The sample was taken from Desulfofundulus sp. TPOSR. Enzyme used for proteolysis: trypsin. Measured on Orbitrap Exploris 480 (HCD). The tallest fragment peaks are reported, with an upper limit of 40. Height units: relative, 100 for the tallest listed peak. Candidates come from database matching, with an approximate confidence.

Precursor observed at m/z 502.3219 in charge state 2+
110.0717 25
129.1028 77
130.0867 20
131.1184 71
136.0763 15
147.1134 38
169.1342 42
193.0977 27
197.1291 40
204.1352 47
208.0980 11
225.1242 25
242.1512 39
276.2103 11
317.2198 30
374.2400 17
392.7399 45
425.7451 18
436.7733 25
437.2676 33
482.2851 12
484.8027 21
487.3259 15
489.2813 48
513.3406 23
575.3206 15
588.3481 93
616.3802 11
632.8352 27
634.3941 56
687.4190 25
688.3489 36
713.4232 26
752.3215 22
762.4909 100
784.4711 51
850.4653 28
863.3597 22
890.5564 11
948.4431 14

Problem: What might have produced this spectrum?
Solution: LQKFLGGIK - 99%

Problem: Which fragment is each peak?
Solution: 129.1028 y1-H2O, 130.0867 y1-NH3, 147.1134 y1, 225.1242 b2-NH3, 242.1512 b2, 317.2198 y3, 374.2400 y4, 437.2676 y8-NH3++, 487.3259 y5, 634.3941 y6, 687.4190 b6, 762.4909 y7, 890.5564 y8

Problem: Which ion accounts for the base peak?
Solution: Identity of m/z 762.4909: y7 - the last 7 residues (KFLGGIK), charge 1+.

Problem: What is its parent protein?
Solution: Small ribosomal subunit protein uS2 (rpsB, A0A6N7IQY3, Desulfofundulus thermobenzoicus), residues 144 to 152 (shared; other genes: 1).